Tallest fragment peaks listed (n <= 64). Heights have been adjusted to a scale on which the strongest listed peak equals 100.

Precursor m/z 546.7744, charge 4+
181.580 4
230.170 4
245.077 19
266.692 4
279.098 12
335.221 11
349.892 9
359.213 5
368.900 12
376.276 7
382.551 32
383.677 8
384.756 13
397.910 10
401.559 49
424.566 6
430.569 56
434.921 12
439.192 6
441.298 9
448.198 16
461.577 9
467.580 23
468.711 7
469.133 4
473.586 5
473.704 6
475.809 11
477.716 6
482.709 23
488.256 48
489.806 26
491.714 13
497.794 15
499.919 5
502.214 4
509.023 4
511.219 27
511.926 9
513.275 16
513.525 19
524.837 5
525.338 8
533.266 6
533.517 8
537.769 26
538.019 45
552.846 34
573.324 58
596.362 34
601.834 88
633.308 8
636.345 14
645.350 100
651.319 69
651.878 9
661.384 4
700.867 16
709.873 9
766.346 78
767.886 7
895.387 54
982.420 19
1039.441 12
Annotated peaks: [(376.28, "y1 +K[TMT6plex]"), (266.69, "y2(2+) +R"), (335.22, "y3(2+) +H"), (384.76, "y4(2+) +V"), (441.30, "y5(2+) +I"), (573.32, "y7(2+) +PS[Phospho]"), (382.55, "y7(3+)"), (601.83, "y8(2+) +G"), (401.56, "y8(3+)"), (645.35, "y9(2+) +S"), (430.57, "y9(3+)"), (709.87, "y10(2+) +E"), (473.59, "y10(3+)"), (511.93, "y11(3+) +D"), (359.21, "b1 +[TMT6plex]-E"), (488.26, "b2 +E"), (651.32, "b3 +Y"), (766.35, "b4 +D"), (895.39, "b5 +E"), (982.42, "b6 +S"), (1039.44, "b7 +G"), (475.81, "y6-98(2+)"), (552.85, "y8-98(2+)"), (596.36, "y9-98(2+)"), (636.35, "y9-18(2+)"), (700.87, "y10-18(2+)"), (633.31, "b3-18"), (245.08, "internal-DE"), (279.10, "internal-YD"), (230.17, "whole tag")]
ID: [TMT6plex]-EEYDESGPS[Phospho]IVHRK[TMT6plex] [confident]
PTMs: a TMT 6/10/11-plex tag on the N-terminus, phosphorylation on S9 and a TMT 6/10/11-plex tag on K14; Molecular formula: C86[13C]8H149N22[15N]2O33P; Theoretical neutral mass: 2183.0666 Da; Matched intensity: 69%; Species: Plasmodium falciparum; Precursor neutral mass: 2183.068 Da; Order not shown by the fragments: P8-S9

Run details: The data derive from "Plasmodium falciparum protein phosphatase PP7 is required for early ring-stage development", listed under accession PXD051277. The sample analysed here came from Plasmodium falciparum 3D7. The sample: strain: 3D7 DiCre PP7-HA:loxP; material: schizonts (saponin-lysed parasite pellet); medium: RPMI 1640 with Albumax II in human erythrocytes; extract: SMOAC phosphopeptide enrichment, basic reversed-phase fractionation; tmt channels: vehicle (DMSO) vs rapamycin-induced PP7 disruption, 5 each; fraction: fraction 4. Digestion enzyme: trypsin. Mass spectrometer: Orbitrap Eclipse. Fragmentation method: CID.